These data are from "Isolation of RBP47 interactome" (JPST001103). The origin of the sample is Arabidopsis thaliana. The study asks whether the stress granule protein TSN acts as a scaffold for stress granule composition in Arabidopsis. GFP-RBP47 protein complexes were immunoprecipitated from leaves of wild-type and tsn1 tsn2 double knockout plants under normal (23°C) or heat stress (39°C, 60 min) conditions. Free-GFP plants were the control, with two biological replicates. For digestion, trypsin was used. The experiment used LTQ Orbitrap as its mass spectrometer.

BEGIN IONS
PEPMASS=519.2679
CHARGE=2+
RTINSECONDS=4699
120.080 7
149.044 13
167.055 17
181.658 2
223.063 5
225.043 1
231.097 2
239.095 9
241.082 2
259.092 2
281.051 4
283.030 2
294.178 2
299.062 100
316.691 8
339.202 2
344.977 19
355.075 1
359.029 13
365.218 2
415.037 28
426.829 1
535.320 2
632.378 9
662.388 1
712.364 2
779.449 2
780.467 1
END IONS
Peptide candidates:
- EEFPAVAFK (confidence 0.90)
Formula: C50H72N10O14; Precursor mass error: -1.6 ppm; Explained intensity: 14%; Backbone bonds with an ion: 5 of 8; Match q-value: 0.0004; Stretches of unproven order: A5-V6, F8-K9
Marked peaks: 294.178 y2 | 365.218 y3 | 535.320 y5 | 632.378 y6 | 316.691 y6²⁺ | 779.449 y7 | 259.092 b2 | 241.082 b2-H2O | 231.097 a2 | 120.080 immonium F